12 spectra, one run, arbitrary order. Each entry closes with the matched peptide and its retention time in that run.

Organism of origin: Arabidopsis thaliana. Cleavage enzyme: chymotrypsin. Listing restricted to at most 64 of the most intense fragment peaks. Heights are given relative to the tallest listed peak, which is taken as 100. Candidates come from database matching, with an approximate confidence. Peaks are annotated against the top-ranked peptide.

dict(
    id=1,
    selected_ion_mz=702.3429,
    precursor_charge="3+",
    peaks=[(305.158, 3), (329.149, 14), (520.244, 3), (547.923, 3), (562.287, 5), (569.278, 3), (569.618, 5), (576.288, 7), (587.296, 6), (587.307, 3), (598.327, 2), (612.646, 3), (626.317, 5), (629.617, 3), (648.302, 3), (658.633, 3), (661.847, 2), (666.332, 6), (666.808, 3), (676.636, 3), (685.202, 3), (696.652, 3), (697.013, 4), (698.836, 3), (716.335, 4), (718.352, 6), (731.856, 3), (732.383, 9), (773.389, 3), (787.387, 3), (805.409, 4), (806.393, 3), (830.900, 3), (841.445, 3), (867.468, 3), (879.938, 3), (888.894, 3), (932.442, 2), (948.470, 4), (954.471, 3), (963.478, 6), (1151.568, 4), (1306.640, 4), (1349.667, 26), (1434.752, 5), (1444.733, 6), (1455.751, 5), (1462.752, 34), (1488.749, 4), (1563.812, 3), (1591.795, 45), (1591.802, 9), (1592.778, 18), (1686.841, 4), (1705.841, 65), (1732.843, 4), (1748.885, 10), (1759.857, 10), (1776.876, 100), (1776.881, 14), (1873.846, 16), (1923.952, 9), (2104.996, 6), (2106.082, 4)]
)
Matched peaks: 329.149 (y2+ +FY), 587.296 (b5+), 787.387 (b7+ +EA), 1151.568 (b10+ +HNL), 576.288 (b10++), 1349.667 (b12+ +PT), 1462.752 (b13+ +I), 1591.795 (b14+ +E), 1705.841 (b15+ +N), 1776.876 (b16+ +A), 1923.952 (b17+ +F), 666.332 (b12-H2O++), 1444.733 (b13-H2O+), 1759.857 (b16-NH3+), 879.938 (b16-H2O++), 1434.752 (a13+), 1748.885 (a16+), 626.317 (PTIENA internal)
What it could be:
* MDRLAEAHNLPTIENAFY, probability 0.99
Eluted at 44.5 min

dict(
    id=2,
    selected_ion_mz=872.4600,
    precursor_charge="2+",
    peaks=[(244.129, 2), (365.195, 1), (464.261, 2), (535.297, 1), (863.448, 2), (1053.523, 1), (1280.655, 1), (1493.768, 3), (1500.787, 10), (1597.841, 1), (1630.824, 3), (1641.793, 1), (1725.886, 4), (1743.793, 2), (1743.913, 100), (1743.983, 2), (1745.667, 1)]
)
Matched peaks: 244.129 (y2+ +PQ), 1053.523 (y8+), 1280.655 (y11+ +AGV), 1493.768 (y13+ +NV), 1630.824 (y14+ +H), 365.195 (b3+ +IHN), 464.261 (b4+ +V), 535.297 (b5+ +A), 1500.787 (b13+), 1597.841 (b14+ +P), 863.448 (p-H2O++), 1743.913 (p+)
What it could be:
* IHNVAGVC[Carbamidomethyl]HRDLKPQ, probability 0.99
Eluted at 23.1 min

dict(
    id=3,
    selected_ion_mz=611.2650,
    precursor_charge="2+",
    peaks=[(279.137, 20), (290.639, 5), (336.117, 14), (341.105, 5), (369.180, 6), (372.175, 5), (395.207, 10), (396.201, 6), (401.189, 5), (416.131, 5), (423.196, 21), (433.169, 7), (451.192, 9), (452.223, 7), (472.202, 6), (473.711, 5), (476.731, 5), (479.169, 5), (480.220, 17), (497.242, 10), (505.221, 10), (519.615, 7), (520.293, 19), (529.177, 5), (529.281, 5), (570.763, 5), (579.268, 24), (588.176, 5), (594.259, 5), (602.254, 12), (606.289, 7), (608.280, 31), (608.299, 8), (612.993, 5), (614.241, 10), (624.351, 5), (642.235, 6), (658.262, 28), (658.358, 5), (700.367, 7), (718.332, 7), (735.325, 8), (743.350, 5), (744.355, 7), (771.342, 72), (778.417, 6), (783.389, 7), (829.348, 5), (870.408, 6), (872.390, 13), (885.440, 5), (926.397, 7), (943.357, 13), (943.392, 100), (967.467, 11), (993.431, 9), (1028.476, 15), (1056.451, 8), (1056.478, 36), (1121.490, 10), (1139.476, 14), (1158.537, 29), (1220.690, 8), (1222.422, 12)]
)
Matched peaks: 279.137 (y2+ +LM[Oxidation]), 451.192 (y4+ +GD), 614.241 (y5+ +Y), 423.196 (b4+), 480.220 (b5+ +G), 608.280 (b6+ +Q), 771.342 (b7+ +Y), 943.392 (b9+ +GD), 472.202 (b9++), 1056.478 (b10+ +L), 433.169 (y4-H2O+), 872.390 (y8-CH4SO+), 395.207 (a4+), 452.223 (a5+), 743.350 (a7+), 1028.476 (a10+), 579.268 (p-CH4SO++), 602.254 (p-H2O++), 336.117 (YGD internal)
What it could be:
* GDIHGQYGDLM[Oxidation], probability 0.99
Eluted at 30.7 min

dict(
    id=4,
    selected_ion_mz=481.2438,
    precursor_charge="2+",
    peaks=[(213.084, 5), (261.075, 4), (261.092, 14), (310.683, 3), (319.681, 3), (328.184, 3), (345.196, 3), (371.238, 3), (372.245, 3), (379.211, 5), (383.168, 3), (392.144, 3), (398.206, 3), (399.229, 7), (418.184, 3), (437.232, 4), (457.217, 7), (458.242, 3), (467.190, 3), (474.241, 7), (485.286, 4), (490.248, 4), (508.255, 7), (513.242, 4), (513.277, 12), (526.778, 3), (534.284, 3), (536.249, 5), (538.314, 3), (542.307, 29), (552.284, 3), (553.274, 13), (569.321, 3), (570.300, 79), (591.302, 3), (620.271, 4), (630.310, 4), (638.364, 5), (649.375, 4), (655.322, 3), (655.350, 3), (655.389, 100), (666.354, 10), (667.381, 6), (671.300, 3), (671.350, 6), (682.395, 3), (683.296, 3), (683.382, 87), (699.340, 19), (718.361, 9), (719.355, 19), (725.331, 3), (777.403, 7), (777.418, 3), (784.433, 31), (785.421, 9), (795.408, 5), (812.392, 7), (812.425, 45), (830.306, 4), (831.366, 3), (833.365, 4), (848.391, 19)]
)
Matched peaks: 719.355 (y6+), 848.391 (y7+ +E), 513.277 (b4+), 570.300 (b5+ +G), 683.382 (b6+ +L), 812.425 (b7+ +E), 261.092 (y2-H2O+), 831.366 (y7-NH3+), 552.284 (b5-H2O+), 553.274 (b5-NH3+), 666.354 (b6-NH3+), 398.206 (b7-NH3++), 371.238 (a3+), 542.307 (a5+), 655.389 (a6+), 784.433 (a7+), 457.217 (ERNG internal)
What it could be:
* LERNGLEM, probability 0.99
Eluted at 30.6 min

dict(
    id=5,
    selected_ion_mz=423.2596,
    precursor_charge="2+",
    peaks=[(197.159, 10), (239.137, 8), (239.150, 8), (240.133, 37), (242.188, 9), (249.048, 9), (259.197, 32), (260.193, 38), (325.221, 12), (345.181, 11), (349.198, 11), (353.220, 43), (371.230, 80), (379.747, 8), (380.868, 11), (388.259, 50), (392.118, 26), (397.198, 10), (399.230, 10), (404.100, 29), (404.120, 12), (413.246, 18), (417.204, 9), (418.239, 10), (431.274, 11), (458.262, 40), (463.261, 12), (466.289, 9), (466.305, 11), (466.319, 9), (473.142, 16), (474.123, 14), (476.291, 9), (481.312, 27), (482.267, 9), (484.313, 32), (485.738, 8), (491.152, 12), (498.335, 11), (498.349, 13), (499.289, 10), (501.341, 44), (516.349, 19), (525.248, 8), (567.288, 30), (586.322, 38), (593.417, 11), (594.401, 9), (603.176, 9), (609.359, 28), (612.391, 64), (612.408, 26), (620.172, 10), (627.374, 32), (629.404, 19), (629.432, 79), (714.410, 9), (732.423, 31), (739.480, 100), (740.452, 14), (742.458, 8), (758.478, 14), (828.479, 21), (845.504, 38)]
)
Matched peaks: 260.193 (y2+ +KL), 388.259 (y3+ +Q), 501.341 (y4+ +I), 629.432 (y5+ +K), 758.478 (y6+ +E), 379.747 (y6++), 345.181 (b3+ +SEK), 458.262 (b4+ +I), 586.322 (b5+ +Q), 714.410 (b6+ +K), 242.188 (y2-H2O+), 371.230 (y3-NH3+), 484.313 (y4-NH3+), 612.408 (y5-NH3+), 740.452 (y6-H2O+), 349.198 (b6-NH3++), 499.289 (EKIQ internal)
What it could be:
* SEKIQKL, probability 0.99
Eluted at 25.4 min

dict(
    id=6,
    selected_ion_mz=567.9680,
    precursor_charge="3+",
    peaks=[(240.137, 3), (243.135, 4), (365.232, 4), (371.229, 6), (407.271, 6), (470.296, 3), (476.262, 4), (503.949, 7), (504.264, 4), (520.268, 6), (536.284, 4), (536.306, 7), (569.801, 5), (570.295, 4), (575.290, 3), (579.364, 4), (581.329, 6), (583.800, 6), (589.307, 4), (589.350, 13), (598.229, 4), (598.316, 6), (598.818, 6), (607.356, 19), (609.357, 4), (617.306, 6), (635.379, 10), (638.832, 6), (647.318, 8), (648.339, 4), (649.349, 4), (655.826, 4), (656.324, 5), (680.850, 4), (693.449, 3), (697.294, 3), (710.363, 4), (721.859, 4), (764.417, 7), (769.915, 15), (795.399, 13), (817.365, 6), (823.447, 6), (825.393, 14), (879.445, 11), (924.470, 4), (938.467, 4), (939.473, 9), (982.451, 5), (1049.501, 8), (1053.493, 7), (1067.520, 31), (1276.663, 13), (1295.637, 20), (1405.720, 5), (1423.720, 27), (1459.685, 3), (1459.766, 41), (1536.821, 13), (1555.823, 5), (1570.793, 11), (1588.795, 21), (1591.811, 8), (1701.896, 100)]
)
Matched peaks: 407.271 (y3+ +KIF), 536.306 (y4+ +E), 635.379 (y5+ +V), 764.417 (y6+ +E), 879.445 (y7+ +D), 982.451 (y8+ +C), 680.850 (y11++ +KHL), 1459.766 (y12+ +V), 1588.795 (y13+ +E), 243.135 (b2+ +LE), 470.296 (b4+ +VK), 607.356 (b5+ +H), 823.447 (b7+ +LC), 938.467 (b8+ +D), 1067.520 (b9+ +E), 583.800 (b10++ +V), 1295.637 (b11+ +E), 1423.720 (b12+ +K), 1536.821 (b13+ +I), 721.859 (y12-NH3++), 1570.793 (y13-H2O+), 589.350 (b5-H2O+), 1049.501 (b9-H2O+), 575.290 (b10-NH3++), 1405.720 (b12-H2O+), 579.364 (a5+), 1701.896 (p+), 365.232 (VKH internal), 371.229 (EKI internal)
What it could be:
* LEVKHLCDEVEKIF, probability 0.99
Eluted at 47.2 min

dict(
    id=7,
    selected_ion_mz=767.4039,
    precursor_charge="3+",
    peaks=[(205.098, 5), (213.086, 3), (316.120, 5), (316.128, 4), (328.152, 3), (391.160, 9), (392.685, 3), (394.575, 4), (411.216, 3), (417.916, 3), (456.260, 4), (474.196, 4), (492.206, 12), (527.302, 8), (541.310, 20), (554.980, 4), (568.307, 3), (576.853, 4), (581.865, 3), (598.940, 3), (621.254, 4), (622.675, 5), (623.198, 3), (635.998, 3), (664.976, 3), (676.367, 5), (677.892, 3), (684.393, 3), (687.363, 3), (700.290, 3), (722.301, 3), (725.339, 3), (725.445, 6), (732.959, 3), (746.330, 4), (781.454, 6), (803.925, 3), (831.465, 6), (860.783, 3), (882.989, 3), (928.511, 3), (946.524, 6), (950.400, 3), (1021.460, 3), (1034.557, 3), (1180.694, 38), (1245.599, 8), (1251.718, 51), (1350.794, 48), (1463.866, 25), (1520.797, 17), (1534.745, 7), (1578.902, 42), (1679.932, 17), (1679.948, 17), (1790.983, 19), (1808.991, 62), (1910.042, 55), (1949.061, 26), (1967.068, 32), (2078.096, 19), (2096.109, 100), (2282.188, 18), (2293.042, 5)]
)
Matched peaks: 205.098 (y1+ +W), 391.160 (y3+ +GE), 492.206 (y4+ +T), 621.254 (y5+ +E), 722.301 (y6+ +T), 950.400 (y8+ +LD), 725.445 (b6+), 456.260 (b8++ +GE), 541.310 (b10++ +AV), 1180.694 (b11+ +V), 1251.718 (b12+ +A), 1350.794 (b13+ +V), 1463.866 (b14+ +L), 1578.902 (b15+ +D), 1679.948 (b16+ +T), 1808.991 (b17+ +E), 1910.042 (b18+ +T), 1967.068 (b19+ +G), 2096.109 (b20+ +E), 316.128 (y2-H2O+), 474.196 (y4-H2O+), 831.465 (b16-H2O++), 1790.983 (b17-H2O+), 946.524 (b18-H2O++), 1949.061 (b19-H2O+), 2078.096 (b20-H2O+)
What it could be:
* RARLIDGEAVVAVLDTETGEW, probability 0.99
Eluted at 48.3 min

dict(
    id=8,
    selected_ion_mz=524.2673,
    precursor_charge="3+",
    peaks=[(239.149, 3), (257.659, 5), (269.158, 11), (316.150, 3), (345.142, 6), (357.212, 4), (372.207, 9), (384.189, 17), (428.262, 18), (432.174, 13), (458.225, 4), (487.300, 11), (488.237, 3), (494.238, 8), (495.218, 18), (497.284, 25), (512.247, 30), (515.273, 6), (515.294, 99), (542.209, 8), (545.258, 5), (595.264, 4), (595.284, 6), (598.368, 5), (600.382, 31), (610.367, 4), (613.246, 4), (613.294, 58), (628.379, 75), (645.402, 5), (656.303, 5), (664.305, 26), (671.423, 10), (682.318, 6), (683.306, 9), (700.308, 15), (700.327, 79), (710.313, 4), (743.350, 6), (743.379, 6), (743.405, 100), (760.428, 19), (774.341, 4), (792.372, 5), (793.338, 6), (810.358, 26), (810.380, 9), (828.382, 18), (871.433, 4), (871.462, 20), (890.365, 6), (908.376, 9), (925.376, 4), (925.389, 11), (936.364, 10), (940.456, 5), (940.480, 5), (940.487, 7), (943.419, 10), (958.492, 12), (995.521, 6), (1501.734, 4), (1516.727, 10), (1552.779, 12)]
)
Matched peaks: 269.158 (y2+ +LH), 384.189 (y3+ +D), 512.247 (y4+ +Q), 613.294 (y5+ +T), 700.327 (y6+ +S), 828.382 (y7+ +Q), 943.419 (y8+ +D), 428.262 (b4+), 515.294 (b5+ +S), 628.379 (b6+ +L), 743.405 (b7+ +D), 372.207 (b7++), 871.462 (b8+ +Q), 958.492 (b9+ +S), 494.238 (y4-H2O+), 495.218 (y4-NH3+), 595.284 (y5-H2O+), 682.318 (y6-H2O+), 683.306 (y6-NH3+), 810.380 (y7-H2O+), 239.149 (b2-NH3+), 497.284 (b5-H2O+), 610.367 (b6-H2O+), 940.487 (b9-H2O+), 487.300 (a5+), 600.382 (a6+), 316.150 (SLD internal), 345.142 (TQD internal), 432.174 (DQST internal), 458.225 (TQDL internal)
What it could be:
* VRTASLDQSTQDLH, probability 0.99
Eluted at 26.6 min

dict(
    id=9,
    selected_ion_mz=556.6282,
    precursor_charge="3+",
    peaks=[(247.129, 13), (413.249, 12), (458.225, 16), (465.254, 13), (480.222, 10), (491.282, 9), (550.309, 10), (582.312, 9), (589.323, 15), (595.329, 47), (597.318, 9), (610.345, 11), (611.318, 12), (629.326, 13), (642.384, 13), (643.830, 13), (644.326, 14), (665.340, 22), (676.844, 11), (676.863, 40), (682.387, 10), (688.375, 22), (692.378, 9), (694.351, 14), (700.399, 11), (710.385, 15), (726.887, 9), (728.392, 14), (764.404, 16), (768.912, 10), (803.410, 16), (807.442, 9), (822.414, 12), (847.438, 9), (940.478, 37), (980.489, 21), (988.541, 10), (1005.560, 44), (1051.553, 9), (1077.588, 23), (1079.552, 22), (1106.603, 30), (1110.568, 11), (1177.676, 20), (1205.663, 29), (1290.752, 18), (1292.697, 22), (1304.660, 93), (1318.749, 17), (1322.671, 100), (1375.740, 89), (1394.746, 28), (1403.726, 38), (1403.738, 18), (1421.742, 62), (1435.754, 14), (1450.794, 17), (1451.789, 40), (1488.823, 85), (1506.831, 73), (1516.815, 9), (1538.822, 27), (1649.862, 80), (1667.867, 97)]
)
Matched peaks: 247.129 (y2+ +LD), 589.323 (y5+ +KDV), 803.410 (y7+ +DV), 940.478 (y8+ +H), 1110.568 (y10+ +AV), 676.863 (y13++ +GKG), 1451.789 (y14+ +V), 1538.822 (y15+ +S), 629.326 (b7+), 728.392 (b8+ +V), 980.489 (b10+ +HD), 1079.552 (b11+ +V), 1322.671 (b13+ +KD), 1421.742 (b14+ +V), 611.318 (b7-H2O+), 710.385 (b8-H2O+), 847.438 (b9-H2O+), 595.329 (b12-H2O++), 1304.660 (b13-H2O+), 1403.726 (b14-H2O+), 1516.815 (b15-H2O+), 700.399 (a8+), 1051.553 (a11+), 1667.867 (p+), 458.225 (DVKD internal)
What it could be:
* ESVGKGAVHDVKDVLD, probability 0.99
Eluted at 30.4 min

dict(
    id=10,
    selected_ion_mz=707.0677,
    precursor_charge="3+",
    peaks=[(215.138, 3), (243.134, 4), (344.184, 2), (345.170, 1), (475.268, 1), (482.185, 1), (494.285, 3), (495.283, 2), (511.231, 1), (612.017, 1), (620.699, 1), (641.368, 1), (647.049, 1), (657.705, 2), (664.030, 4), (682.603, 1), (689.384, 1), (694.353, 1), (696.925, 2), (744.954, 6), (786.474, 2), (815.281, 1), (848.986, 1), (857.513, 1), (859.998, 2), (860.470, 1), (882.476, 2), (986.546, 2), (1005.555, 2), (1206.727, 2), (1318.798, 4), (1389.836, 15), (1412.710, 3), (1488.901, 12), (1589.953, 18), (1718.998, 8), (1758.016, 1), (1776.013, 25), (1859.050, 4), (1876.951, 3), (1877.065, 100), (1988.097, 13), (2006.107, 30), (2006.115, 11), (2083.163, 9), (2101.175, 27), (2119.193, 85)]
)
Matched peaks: 494.285 (y3+ +RRY), 475.268 (y7++), 1318.798 (y10+ +IKK), 1389.836 (y11+ +A), 1488.901 (y12+ +V), 744.954 (y12++), 1589.953 (y13+ +T), 1718.998 (y14+ +E), 859.998 (y14++), 1776.013 (y15+ +G), 1877.065 (y16+ +T), 2006.107 (y17+ +E), 243.134 (b2+ +LE), 344.184 (b3+ +T), 786.474 (y13-H2O++), 1758.016 (y15-H2O+), 1859.050 (y16-H2O+), 1988.097 (y17-H2O+), 215.138 (a2+), 2119.193 (p+)
What it could be:
* LETGETVAIKKVLQDRRY, probability 0.99
Eluted at 36.2 min

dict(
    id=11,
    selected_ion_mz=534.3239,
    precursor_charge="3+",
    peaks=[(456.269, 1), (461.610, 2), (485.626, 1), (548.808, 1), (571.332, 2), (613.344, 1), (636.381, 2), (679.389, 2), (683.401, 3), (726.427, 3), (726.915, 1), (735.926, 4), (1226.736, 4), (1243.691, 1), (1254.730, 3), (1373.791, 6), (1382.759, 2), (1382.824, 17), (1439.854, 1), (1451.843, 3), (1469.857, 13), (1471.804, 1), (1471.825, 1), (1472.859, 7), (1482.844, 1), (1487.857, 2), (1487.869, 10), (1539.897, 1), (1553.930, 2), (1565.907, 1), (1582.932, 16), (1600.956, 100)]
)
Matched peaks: 1373.791 (y11+), 1472.859 (y12+ +V), 571.332 (b9++), 1254.730 (b10+ +I), 1382.824 (b11+ +K), 1469.857 (b12+ +S), 683.401 (b11-NH3++), 1451.843 (b12-H2O+), 726.427 (b12-H2O++), 726.915 (b12-NH3++), 1226.736 (a10+), 1600.956 (p+)
What it could be:
* KVKSREREQIKSL, probability 0.99
Eluted at 21.6 min

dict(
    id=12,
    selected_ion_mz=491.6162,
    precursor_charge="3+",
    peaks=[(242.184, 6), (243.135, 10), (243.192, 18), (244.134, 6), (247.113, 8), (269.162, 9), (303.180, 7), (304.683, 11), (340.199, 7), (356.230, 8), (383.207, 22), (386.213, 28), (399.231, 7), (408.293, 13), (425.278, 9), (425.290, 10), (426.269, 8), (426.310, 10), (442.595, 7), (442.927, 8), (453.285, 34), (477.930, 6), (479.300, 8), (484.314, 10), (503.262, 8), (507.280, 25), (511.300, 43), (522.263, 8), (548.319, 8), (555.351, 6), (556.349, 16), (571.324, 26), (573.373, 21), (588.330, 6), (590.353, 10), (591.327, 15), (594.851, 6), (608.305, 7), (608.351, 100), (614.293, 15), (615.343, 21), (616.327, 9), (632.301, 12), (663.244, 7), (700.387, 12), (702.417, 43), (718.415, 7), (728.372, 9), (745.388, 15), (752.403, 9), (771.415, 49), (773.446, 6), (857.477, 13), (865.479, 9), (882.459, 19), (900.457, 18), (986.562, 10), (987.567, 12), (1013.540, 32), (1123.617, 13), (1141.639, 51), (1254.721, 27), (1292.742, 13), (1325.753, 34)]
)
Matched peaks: 269.162 (y2+ +IH), 383.207 (y3+ +N), 511.300 (y4+ +K), 608.351 (y5+ +P), 304.683 (y5++), 771.415 (y6+ +Y), 386.213 (y6++), 900.457 (y7+ +E), 1013.540 (y8+ +I), 507.280 (y8++), 1141.639 (y9+ +K), 571.324 (y9++), 1254.721 (y10+ +L), 1325.753 (y11+ +A), 573.373 (b5+), 702.417 (b6+ +E), 865.479 (b7+ +Y), 591.327 (y5-NH3+), 882.459 (y7-H2O+), 1123.617 (y9-H2O+), 556.349 (b5-NH3+), 243.135 (IE internal), 340.199 (PKN internal), 356.230 (KNI internal), 426.310 (ALKI internal), 453.285 (PKNI internal), 484.314 (LKIE internal), 503.262 (YPKN internal)
What it could be:
* FALKIEYPKNIH, probability 0.99
Eluted at 38.2 min